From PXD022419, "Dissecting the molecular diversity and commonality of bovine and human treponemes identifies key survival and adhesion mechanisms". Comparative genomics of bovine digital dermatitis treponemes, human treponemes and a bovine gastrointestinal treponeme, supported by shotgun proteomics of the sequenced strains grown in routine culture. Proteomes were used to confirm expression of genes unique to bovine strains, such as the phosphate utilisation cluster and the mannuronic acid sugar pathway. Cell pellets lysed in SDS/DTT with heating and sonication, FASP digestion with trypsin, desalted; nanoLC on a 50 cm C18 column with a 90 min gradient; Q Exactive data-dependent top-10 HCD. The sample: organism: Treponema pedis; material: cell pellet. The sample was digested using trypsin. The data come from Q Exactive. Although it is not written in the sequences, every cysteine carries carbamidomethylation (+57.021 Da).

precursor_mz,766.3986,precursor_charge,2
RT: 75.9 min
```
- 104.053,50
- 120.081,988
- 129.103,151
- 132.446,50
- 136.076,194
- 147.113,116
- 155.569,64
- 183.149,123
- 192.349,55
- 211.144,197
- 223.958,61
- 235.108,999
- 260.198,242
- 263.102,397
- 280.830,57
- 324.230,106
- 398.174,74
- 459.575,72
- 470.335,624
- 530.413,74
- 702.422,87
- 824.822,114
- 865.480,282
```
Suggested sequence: DFFSGIYTMPLIK
Certainty: 0.99
Other contenders: none
Chemical formula: C74H110N14O19S
Calculated mass: 1530.7792 Da
Cleavages seen: 6 of 12
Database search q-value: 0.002
Precursor neutral mass: 1530.783 Da
Residues the ladder does not order: D1-F2, F3-I6, T8-M9, P10-L11
Peak labels: 147.113 [y1], 260.198 [y2], 470.335 [y4], 702.422 [y6], 865.480 [y7], 263.102 [b2], 129.103 [y1-H2O], 235.108 [a2], 183.149 [int PL-CO], 211.144 [int PL], 324.230 [int PLI], 104.053 [Imm-M], 120.081 [Imm-F], 136.076 [Imm-Y]